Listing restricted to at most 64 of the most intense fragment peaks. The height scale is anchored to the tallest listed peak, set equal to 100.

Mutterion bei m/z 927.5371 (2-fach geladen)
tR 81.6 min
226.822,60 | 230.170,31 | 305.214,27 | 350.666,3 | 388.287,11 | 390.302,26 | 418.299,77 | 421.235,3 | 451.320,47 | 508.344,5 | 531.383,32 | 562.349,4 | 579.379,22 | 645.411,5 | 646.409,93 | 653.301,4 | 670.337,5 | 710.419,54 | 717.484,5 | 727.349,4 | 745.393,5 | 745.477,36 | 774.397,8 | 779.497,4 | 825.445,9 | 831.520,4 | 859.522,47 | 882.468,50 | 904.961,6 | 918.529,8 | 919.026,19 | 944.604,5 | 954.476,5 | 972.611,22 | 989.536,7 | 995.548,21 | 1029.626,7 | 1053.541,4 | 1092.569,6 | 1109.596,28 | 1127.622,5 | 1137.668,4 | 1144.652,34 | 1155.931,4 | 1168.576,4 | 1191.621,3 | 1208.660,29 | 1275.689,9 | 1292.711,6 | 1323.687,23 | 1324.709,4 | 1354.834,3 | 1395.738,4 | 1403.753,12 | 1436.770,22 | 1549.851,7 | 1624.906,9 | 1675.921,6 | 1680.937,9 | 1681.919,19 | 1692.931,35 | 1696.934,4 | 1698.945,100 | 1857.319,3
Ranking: {"(tmtpro)-LIDVNLGDMQK(tmtpro)": 0.99}
Modified residues: a TMTpro tag on the N-terminus and a TMTpro tag on K11; Chemical formula: C69[13C]14H142N16[15N]4O24S; Calculated monoisotopic mass: 1853.0578 Da; Bonds covered: 10 of 10; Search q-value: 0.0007
Matched peaks:
mz,ion
305.214,cleaved tag
390.302,a1
418.299,b1
451.320,y1
531.383,b2
562.349,y2-NH3
579.379,y2
646.409,b3
710.419,y3
717.484,a4
745.477,b4
825.445,y4
831.520,a5
859.522,b5
882.468,y5
918.529,precursor-H2O++
919.026,precursor-NH3++
944.604,a6
972.611,b6
995.548,y6
1029.626,b7
1092.569,y7-NH3
1109.596,y7
1127.622,b8-NH3
1144.652,b8
1208.660,y8
1275.689,b9
1323.687,y9
1403.753,b10
1436.770,y10

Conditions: For digestion, trypsin was used. Mass spectrometer used: Orbitrap Fusion Lumos.